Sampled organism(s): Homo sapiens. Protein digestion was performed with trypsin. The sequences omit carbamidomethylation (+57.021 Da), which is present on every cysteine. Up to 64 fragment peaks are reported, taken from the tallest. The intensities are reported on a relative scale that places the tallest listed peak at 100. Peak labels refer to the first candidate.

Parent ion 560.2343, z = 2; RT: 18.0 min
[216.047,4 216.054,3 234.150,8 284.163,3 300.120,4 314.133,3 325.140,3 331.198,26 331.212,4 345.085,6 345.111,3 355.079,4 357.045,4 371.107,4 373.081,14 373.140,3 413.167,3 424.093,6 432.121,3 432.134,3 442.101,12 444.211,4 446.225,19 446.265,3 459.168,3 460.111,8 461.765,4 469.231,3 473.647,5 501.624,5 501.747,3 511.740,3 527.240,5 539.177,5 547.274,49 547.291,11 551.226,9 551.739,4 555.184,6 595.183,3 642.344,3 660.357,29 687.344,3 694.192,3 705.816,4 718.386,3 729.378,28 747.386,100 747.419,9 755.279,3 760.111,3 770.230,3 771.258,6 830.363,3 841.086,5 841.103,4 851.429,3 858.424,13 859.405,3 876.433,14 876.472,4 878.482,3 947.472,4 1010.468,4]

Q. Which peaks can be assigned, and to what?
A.
- 331.20: y3 +PSK
- 446.23: y4 +D
- 547.27: y5 +T
- 660.36: y6 +L
- 747.39: y7 +S
- 876.43: y8 +E
- 373.08: b2 +Y[Phospho]E
- 460.11: b3 +S
- 642.34: y6-H2O
- 729.38: y7-H2O
- 858.42: y8-H2O
- 859.41: y8-NH3
- 442.10: b3-H2O
- 555.18: b4-H2O
- 771.26: b6-H2O
- 345.09: a2
- 432.12: a3
- 551.23: parent-H2O²⁺
- 300.12: int(DPS)
- 314.13: int(TDP)

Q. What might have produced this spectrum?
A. Y[Phospho]ESLTDPSK
Match confidence: very high, 99%
Runners-up: nothing close

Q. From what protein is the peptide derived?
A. Heat shock protein HSP 90-alpha A2 (HSP90AA2P, Q14568), residues 61 to 69; number of other genes with the same peptide: 5.

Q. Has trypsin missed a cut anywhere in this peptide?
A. None present.

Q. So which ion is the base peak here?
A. That's y7 at m/z 747.386, in other words the last 7 residues (SLTDPSK), charge 1+.

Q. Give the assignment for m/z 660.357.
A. The peak at m/z 660.357 is the ion y6, which here means the last 6 residues (LTDPSK), charge 1+.